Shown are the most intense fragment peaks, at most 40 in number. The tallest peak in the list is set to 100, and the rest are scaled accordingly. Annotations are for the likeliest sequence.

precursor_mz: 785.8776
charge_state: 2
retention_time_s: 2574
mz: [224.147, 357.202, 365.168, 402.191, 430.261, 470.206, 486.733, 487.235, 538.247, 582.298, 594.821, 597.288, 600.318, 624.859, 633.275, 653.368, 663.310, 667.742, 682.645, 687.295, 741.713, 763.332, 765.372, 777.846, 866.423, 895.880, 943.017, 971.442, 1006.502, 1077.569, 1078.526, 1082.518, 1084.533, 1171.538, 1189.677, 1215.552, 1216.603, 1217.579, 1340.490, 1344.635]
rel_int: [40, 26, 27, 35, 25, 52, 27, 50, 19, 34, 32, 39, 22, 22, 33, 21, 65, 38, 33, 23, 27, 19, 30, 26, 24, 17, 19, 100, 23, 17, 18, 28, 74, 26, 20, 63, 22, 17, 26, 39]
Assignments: y9 971.442, y10 +L 1084.533, b4 487.235, b5 +L 600.318, y12-H2O++ 663.310, b4-NH3 470.206
Hits:
1. NLQMLYDFSGGPTK (60%)

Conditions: Species of origin: Caulobacter vibrioides NA1000. The sample: strain: NA1000; medium: PYE. Enzyme: trypsin. The mass spectrometer used for acquisition was timsTOF Pro.